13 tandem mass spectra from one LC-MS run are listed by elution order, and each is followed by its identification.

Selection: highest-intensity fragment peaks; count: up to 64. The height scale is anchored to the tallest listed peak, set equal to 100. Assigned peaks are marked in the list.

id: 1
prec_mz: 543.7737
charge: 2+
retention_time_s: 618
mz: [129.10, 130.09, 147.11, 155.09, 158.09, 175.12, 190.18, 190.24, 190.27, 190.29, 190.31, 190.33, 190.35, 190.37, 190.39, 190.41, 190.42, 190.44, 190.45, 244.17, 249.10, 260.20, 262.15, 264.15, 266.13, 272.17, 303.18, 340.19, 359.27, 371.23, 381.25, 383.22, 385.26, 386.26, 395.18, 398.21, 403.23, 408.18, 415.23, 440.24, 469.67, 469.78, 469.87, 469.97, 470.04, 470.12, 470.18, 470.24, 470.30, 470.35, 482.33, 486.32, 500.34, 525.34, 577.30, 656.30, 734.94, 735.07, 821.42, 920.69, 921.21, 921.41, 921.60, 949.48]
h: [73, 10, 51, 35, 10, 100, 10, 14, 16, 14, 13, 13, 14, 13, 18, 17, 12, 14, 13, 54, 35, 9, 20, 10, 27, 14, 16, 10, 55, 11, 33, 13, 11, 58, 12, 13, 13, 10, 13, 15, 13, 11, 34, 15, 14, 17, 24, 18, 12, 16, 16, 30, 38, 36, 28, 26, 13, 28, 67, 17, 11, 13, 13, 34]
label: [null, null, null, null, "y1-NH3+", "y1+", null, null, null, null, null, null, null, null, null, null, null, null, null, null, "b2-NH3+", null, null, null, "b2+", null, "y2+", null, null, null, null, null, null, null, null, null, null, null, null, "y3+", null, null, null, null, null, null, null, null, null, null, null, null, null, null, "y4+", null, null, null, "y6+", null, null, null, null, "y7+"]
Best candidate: HQMLHHQR [almost certain]
Protein: YLP motif-containing protein 1 (YLPM1, P49750)
Stretches of unproven order: M3-L4

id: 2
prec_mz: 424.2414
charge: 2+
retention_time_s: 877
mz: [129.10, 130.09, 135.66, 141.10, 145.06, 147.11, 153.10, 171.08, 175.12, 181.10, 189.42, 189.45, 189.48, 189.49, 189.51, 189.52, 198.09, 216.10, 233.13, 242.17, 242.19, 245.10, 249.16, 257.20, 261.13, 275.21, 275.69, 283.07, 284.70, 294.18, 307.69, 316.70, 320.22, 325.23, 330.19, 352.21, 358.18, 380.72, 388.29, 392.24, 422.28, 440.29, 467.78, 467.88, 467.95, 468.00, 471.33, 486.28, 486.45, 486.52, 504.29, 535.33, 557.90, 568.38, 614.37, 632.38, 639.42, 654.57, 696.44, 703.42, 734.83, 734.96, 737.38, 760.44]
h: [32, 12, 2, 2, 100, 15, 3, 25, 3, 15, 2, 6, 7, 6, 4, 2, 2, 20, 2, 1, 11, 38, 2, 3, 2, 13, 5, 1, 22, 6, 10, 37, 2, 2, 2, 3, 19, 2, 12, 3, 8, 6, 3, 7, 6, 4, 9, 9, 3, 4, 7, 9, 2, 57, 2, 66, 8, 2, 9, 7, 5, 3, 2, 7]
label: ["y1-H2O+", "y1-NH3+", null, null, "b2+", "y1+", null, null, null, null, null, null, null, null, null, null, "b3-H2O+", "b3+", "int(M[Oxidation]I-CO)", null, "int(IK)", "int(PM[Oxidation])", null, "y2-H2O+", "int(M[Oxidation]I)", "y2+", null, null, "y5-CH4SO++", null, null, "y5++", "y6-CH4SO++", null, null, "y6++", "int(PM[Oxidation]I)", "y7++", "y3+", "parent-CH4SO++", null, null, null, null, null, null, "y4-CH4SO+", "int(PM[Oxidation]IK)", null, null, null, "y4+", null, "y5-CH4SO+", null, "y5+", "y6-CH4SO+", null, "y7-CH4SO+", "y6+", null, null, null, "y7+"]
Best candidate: SGAPM[Oxidation]IKK [almost certain]
Protein: Telomere-associated protein RIF1 (RIF1, Q5UIP0)
Stretches of unproven order: none

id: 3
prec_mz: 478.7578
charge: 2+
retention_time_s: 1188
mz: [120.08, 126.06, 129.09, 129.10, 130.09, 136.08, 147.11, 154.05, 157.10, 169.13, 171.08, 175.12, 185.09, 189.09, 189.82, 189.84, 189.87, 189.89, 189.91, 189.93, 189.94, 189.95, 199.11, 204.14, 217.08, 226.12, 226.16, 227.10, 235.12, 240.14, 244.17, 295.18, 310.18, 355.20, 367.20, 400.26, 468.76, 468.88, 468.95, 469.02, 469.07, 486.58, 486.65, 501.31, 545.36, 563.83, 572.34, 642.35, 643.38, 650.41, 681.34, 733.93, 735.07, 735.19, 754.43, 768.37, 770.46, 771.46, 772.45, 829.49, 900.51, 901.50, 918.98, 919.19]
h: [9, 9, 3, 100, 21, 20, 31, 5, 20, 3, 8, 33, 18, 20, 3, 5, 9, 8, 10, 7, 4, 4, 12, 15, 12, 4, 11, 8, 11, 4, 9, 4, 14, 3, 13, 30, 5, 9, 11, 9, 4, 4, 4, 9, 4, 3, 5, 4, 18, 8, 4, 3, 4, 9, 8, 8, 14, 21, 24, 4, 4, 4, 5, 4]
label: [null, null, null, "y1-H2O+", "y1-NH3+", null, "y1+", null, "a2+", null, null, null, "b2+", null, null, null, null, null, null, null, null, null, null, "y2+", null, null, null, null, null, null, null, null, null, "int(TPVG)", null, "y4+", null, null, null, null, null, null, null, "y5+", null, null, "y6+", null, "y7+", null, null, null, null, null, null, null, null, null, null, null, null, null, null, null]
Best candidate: SPEAATPVGK [almost certain]
Protein: Protein TASOR 2 (TASOR2, Q5VWN6)
Stretches of unproven order: S1-P2, P7-V8

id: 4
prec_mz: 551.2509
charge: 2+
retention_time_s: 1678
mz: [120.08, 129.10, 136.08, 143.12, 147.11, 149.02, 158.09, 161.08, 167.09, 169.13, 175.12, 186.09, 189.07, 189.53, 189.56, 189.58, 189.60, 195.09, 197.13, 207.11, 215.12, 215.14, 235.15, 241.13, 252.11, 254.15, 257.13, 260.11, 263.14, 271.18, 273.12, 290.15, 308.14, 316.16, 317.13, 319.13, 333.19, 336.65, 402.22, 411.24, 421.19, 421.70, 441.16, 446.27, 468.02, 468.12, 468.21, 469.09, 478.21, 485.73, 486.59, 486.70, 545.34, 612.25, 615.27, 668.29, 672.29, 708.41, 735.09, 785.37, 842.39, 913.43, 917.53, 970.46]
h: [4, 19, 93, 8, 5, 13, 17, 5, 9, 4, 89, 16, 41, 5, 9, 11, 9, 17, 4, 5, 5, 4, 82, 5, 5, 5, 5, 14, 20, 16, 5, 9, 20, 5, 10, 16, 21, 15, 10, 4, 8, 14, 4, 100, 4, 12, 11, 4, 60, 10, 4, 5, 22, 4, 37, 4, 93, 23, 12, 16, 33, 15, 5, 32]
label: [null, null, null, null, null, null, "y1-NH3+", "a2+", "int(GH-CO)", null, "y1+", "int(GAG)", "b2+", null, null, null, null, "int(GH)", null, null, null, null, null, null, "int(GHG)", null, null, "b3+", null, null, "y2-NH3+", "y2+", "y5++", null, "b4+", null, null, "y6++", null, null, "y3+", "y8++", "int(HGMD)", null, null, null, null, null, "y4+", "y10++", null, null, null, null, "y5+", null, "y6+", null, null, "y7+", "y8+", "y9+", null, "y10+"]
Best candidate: MGAGLGHGMDR [almost certain]
Protein: Heterogeneous nuclear ribonucleoprotein M (HNRNPM, P52272)
Stretches of unproven order: none

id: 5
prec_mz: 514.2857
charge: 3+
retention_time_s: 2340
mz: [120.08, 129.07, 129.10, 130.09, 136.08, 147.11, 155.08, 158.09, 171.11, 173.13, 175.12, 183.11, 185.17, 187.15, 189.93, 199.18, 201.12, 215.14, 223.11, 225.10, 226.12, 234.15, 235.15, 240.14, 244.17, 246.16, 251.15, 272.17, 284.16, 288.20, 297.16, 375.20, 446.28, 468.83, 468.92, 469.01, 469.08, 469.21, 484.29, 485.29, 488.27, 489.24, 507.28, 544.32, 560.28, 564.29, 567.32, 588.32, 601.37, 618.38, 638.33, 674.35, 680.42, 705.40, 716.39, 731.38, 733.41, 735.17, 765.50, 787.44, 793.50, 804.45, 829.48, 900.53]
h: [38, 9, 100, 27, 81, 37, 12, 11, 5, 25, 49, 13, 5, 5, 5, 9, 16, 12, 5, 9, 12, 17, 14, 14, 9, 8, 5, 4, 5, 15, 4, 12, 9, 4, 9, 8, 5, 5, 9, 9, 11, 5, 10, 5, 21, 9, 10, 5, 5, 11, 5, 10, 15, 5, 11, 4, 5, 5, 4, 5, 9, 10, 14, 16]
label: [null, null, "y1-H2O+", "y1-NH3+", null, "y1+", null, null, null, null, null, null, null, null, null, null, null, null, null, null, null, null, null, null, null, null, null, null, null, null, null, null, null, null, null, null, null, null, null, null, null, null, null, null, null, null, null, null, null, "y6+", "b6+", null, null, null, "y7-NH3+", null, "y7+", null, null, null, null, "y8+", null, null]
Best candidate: KHISDGVADSGLTLK [highly likely]
Protein: Mitochondrial Rho GTPase 1 (RHOT1, Q8IXI2)
Stretches of unproven order: K1-G6, S10-L14

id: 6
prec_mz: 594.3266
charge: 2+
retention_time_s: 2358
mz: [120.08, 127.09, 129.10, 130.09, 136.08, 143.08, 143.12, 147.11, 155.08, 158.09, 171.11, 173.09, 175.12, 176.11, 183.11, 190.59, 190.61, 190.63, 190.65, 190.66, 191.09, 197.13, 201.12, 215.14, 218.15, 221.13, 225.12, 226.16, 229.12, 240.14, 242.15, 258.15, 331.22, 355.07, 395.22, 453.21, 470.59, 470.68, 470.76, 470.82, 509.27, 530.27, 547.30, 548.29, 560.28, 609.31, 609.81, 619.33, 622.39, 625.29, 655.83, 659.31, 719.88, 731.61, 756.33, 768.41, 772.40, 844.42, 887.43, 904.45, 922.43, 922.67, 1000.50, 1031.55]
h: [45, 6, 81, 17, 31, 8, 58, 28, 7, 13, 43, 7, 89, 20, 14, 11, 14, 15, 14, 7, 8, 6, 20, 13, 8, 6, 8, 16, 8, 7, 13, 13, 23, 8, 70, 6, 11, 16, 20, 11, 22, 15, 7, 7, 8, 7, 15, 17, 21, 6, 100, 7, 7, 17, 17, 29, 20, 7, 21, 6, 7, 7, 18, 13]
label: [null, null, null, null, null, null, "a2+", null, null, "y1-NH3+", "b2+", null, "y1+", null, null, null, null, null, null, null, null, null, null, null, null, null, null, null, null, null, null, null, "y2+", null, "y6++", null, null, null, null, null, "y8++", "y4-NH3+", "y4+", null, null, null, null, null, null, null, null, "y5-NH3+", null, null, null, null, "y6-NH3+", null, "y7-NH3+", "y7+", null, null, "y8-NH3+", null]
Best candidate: AVLDLESERR [almost certain]
Protein: Helicase-like transcription factor (HLTF, Q14527)
Stretches of unproven order: A1-V2, L5-E6, S7-E8

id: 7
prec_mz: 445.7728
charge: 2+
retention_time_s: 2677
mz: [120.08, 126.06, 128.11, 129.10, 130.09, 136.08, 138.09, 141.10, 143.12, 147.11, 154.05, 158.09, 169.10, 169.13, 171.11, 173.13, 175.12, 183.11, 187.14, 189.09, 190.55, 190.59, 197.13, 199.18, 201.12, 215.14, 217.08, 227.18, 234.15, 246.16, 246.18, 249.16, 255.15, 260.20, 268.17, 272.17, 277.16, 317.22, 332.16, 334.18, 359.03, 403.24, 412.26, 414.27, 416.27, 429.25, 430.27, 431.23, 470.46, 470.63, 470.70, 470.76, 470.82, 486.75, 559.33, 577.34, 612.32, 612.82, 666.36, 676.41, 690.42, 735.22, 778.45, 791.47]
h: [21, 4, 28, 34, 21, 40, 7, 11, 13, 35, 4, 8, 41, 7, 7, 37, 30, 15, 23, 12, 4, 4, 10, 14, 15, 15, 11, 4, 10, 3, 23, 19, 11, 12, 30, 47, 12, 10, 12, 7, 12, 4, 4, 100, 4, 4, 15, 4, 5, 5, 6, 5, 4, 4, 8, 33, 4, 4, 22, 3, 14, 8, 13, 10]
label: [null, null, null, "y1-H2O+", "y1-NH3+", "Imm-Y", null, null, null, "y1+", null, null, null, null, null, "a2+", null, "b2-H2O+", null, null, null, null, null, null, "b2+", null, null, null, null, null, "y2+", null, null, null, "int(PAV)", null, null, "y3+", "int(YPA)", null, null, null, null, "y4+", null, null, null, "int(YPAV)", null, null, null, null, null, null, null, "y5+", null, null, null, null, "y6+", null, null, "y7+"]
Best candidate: VTLYPAVK [almost certain]
Protein: Unhealthy ribosome biogenesis protein 2 homolog (URB2, Q14146)
Stretches of unproven order: none

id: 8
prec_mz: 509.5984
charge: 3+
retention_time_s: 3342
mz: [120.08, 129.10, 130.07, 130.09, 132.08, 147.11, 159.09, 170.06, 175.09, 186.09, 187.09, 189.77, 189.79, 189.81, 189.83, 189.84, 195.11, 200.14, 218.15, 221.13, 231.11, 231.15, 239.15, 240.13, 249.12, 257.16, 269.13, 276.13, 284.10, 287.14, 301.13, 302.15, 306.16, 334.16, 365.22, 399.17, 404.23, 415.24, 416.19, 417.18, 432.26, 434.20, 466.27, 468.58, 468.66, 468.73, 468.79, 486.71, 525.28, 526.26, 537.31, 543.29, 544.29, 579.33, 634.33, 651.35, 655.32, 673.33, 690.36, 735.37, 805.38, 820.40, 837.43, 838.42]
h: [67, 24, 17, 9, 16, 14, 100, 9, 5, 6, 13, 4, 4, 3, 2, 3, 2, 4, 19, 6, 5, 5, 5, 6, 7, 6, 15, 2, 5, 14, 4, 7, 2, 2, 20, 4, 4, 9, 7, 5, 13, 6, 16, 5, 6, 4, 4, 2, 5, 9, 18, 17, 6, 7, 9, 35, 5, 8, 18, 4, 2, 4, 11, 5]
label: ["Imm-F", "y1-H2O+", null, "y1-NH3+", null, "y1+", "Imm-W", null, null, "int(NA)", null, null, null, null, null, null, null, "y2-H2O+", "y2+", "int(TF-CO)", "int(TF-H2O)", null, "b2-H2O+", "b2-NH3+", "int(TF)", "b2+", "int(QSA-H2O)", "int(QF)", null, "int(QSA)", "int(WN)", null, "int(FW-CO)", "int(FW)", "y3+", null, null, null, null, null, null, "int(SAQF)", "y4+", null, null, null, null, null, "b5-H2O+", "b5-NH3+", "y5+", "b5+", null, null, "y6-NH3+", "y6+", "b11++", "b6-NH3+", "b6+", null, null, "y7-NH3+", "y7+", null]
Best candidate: KQSAQFWNATFAK [almost certain]
Protein: Telomere-associated protein RIF1 (RIF1, Q5UIP0)
Stretches of unproven order: K1-Q2, S3-Q5

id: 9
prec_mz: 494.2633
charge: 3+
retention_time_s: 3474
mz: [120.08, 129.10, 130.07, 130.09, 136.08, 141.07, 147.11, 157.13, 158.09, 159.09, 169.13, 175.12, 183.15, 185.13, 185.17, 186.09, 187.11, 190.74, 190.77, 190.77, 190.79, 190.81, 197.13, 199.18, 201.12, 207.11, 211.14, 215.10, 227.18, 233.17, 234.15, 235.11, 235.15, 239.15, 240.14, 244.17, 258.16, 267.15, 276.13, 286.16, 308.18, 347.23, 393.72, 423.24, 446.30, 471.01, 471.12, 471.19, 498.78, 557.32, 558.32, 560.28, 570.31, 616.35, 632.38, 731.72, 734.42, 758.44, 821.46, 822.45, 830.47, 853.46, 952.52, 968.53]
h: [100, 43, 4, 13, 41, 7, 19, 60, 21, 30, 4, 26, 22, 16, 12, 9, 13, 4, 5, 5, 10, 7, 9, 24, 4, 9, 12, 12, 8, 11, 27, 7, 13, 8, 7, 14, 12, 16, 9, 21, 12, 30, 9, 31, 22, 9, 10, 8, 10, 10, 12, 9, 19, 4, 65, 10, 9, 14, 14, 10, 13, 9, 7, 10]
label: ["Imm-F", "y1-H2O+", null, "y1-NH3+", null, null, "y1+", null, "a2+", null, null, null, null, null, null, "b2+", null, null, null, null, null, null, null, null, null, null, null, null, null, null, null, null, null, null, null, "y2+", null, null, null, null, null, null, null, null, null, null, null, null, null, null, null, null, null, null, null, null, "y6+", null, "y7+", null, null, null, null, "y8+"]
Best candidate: NADVLFSSFQKPK [highly likely]
Protein: Chromodomain-helicase-DNA-binding protein 7 (CHD7, Q9P2D1)
Stretches of unproven order: N1-A2, D3-L5, S8-K11

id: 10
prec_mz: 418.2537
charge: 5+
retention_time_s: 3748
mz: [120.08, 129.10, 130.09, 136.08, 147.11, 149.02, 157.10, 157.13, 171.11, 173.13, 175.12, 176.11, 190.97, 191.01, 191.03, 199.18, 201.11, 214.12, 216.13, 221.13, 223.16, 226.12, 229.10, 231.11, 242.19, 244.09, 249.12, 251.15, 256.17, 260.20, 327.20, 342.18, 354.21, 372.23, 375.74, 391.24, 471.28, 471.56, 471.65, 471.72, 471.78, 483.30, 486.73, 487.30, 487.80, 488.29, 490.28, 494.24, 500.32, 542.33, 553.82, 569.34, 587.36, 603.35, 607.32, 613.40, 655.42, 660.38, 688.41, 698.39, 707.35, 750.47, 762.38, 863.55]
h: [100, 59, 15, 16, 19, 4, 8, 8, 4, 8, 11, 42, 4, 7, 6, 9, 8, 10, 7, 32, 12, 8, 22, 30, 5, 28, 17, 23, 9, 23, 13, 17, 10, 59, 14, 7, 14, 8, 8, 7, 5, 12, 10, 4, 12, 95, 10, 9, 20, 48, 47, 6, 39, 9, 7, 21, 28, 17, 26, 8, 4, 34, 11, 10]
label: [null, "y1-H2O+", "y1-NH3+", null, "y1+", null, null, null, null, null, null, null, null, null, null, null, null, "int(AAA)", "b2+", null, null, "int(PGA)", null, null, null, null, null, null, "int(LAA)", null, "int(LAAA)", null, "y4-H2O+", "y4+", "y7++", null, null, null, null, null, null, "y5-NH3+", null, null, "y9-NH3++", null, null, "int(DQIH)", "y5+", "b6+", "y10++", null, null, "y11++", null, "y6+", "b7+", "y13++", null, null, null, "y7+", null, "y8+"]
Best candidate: SKLAAAILGGVDQIHIKPGAK [almost certain]
Protein: rRNA 2'-O-methyltransferase fibrillarin (FBL, P22087)
Stretches of unproven order: S1-K2, L3-A6, D12-Q13, P18-A20
Likely co-fragmented peptide: FTVPMLK (2+, m/z 418.24): b2+ at 249.12; y2+ at 260.20; y3+ at 391.24; y4+ at 488.29; y5+ at 587.36; y6+ at 688.41

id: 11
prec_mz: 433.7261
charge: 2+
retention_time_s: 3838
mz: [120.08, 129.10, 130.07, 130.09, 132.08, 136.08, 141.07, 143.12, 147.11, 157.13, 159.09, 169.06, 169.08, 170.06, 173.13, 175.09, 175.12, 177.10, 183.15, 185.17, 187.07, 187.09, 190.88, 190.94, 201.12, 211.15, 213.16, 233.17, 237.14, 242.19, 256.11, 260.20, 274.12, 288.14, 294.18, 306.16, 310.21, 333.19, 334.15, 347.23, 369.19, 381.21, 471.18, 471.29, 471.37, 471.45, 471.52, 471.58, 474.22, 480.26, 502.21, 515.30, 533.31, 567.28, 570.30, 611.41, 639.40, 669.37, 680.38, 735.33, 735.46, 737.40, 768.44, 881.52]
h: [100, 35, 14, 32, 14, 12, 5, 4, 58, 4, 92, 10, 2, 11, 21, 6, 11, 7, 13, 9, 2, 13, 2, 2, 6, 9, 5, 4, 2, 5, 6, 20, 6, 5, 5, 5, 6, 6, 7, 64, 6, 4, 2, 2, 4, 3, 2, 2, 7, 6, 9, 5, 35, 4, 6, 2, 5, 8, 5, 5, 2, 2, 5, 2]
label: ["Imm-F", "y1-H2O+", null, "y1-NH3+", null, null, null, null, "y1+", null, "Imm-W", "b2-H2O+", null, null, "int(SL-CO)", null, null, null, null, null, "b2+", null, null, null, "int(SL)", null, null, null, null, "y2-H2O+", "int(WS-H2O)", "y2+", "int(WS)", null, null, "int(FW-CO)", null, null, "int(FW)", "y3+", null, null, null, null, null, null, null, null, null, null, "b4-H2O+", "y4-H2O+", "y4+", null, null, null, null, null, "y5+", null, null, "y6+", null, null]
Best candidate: EGFWSLK [almost certain]
Protein: Helicase SRCAP (SRCAP, Q6ZRS2)
Stretches of unproven order: none

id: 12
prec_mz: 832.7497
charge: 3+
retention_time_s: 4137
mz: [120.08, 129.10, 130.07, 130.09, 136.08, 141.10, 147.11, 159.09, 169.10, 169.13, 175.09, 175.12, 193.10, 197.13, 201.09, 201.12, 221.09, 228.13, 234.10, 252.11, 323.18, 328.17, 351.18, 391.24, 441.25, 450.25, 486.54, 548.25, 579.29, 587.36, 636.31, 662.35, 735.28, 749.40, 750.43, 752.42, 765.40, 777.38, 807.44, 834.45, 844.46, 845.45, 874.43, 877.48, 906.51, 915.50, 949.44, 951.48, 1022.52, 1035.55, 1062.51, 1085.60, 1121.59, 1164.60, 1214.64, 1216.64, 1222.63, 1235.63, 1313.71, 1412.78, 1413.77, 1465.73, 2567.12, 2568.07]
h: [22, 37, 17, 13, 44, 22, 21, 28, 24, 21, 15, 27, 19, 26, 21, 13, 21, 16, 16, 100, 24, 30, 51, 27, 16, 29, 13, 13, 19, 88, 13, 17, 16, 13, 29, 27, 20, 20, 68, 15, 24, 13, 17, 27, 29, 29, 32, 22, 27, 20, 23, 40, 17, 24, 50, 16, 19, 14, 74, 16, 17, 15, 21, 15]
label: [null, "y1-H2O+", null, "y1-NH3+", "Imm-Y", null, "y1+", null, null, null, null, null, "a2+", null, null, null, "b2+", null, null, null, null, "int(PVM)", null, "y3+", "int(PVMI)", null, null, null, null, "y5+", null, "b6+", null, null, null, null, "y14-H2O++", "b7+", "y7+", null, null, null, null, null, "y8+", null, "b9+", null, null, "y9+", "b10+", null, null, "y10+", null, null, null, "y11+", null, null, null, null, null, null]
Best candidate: GYVKDVDDGLQAAEEVGYPVMIK [almost certain]
Protein: Acetyl-CoA carboxylase 1 (ACACA, Q13085)
Stretches of unproven order: G1-Y2, V3-V6, D8-G9, Q11-A12, G17-Y18, P19-V20, M21-I22

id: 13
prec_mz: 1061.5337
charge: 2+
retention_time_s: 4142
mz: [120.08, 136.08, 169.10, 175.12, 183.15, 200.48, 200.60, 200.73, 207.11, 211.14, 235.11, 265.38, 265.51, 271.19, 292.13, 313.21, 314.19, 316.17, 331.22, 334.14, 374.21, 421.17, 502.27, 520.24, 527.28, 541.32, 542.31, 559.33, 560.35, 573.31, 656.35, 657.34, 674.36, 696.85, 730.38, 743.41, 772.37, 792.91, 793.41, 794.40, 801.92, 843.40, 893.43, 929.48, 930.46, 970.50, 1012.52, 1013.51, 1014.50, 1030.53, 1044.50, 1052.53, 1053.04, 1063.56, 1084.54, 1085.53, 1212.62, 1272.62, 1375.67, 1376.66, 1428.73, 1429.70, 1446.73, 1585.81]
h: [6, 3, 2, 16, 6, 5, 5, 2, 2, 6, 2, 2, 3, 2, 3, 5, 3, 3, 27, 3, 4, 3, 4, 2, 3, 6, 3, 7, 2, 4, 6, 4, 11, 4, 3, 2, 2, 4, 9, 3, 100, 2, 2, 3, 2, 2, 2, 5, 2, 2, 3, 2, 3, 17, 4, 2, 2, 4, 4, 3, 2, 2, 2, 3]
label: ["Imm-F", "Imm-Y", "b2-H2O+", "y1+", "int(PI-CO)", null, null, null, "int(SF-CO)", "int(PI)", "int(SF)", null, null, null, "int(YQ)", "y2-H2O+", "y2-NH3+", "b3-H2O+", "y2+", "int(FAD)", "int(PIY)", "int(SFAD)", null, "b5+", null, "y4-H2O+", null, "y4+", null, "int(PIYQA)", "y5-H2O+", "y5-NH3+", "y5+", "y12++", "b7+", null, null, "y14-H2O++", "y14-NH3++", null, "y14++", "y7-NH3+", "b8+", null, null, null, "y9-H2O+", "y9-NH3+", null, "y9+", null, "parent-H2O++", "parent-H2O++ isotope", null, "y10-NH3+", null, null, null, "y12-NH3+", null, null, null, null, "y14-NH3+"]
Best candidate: VSFADPIYQAGLADDIDRR [highly likely]
Protein: Telomere-associated protein RIF1 (RIF1, Q5UIP0)
Stretches of unproven order: V1-D5, P6-I7, Q9-A10, G11-D14, I16-D17

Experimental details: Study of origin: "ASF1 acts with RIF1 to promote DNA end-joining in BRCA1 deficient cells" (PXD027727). In terms of species, the sample is from Homo sapiens. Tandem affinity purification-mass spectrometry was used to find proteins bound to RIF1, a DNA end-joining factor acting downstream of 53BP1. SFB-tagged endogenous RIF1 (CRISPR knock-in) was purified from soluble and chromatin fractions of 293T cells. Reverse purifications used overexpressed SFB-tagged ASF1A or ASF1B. Sample details: strain: HEK293T; material: cells; genotype: SFB tag knock-in at endogenous RIF1 N-terminus; treatment: bait: SFB-RIF1; extract: chromatin fraction, tandem affinity purification. For digestion, trypsin was used. For these measurements the instrument was Q Exactive HF and fragmentation was done by HCD.